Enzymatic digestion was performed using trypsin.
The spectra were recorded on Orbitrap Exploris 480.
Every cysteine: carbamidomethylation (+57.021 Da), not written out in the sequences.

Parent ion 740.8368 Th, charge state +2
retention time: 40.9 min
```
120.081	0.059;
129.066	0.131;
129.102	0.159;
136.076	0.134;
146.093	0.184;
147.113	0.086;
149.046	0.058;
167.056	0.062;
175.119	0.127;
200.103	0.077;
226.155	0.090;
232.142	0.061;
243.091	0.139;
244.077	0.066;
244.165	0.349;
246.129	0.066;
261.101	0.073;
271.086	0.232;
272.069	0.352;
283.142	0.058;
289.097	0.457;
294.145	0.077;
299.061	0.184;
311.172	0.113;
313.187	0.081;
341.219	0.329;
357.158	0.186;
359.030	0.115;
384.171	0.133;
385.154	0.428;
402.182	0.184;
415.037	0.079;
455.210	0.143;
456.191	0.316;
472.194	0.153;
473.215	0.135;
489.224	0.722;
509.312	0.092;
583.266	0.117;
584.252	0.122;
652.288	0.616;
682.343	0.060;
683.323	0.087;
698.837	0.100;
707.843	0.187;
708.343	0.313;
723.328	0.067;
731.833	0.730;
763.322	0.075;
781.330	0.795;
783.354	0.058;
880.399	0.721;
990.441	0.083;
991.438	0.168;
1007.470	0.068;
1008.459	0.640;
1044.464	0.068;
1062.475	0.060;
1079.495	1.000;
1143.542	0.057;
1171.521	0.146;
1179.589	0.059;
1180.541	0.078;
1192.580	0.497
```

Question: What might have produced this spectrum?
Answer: QCIAQVEYPCGR
Estimated confidence: 99%

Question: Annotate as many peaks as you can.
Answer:
* 136.076 = imm. Y
* 175.119 = y1
* 200.103 = int(AQ)
* 232.142 = y2
* 261.101 = a2
* 271.086 = b2-H2O
* 272.069 = b2-NH3
* 289.097 = b2
* 313.187 = int(IAQ)
* 384.171 = b3-H2O
* 385.154 = b3-NH3
* 402.182 = b3
* 455.210 = b4-H2O
* 456.191 = b4-NH3
* 472.194 = y4-NH3
* 473.215 = b4
* 489.224 = y4
* 583.266 = b5-H2O
* 584.252 = b5-NH3
* 652.288 = y5
* 683.323 = b6-NH3
* 731.833 = parent-H2O 2+
* 763.322 = y6-H2O
* 781.330 = y6
* 880.399 = y7
* 990.441 = y8-H2O
* 991.438 = y8-NH3
* 1008.459 = y8
* 1062.475 = y9-NH3
* 1079.495 = y9
* 1192.580 = y10

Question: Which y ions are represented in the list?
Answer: y1, y2, y4, y5, y6, y7, y8, y9 and y10.

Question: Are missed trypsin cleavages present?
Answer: None were missed.

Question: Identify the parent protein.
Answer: Coagulation factor VIIi (A0A8C4HB75), residues 183 to 194 (shared; other genes: 5).

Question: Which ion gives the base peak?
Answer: Peak at m/z 1079.495, assigned y9: the last 9 residues (AQVEYPCGR), charge 1+.